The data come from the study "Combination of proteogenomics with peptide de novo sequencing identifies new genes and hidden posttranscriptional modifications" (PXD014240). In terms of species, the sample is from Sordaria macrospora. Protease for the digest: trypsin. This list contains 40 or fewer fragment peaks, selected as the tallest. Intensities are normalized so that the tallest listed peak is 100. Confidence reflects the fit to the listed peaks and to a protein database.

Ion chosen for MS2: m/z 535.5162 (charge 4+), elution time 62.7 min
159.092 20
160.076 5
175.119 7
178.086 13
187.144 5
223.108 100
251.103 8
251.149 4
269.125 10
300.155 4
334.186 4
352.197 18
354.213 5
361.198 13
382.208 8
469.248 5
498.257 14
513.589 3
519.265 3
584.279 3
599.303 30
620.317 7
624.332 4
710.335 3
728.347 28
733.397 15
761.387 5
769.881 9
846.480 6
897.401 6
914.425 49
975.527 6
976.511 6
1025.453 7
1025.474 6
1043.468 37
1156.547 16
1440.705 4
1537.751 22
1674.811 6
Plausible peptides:
1. SYTLHPGNLLEWETHWR: 0.99
PTMs: none
Chemical formula: C99H139N27O27
Matched intensity: 81%
Bonds covered: 12 of 16
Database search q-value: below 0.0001
Protein's organism: Sordaria macrospora
Neutral mass: 2138.036 Da
Peaks accounted for: 175.119: y1+ | 361.198: y2+ | 498.257: y3+ | 599.303: y4+ | 300.155: y4++ | 728.347: y5+ | 914.425: y6+ | 1043.468: y7+ | 1156.547: y8+ | 1440.705: y11+ | 1537.751: y12+ | 1674.811: y13+ | 251.103: b2+ | 710.335: y5-H2O+ | 897.401: y6-NH3+ | 1025.453: y7-H2O+ | 584.279: b5-H2O+ | 223.108: a2+ | 251.149: int. LH | 269.125: int. PGN | 334.186: int. TLH-H2O | 352.197: int. TLH | 382.208: int. PGNL | 624.332: int. PGNLLE | 159.092: W immonium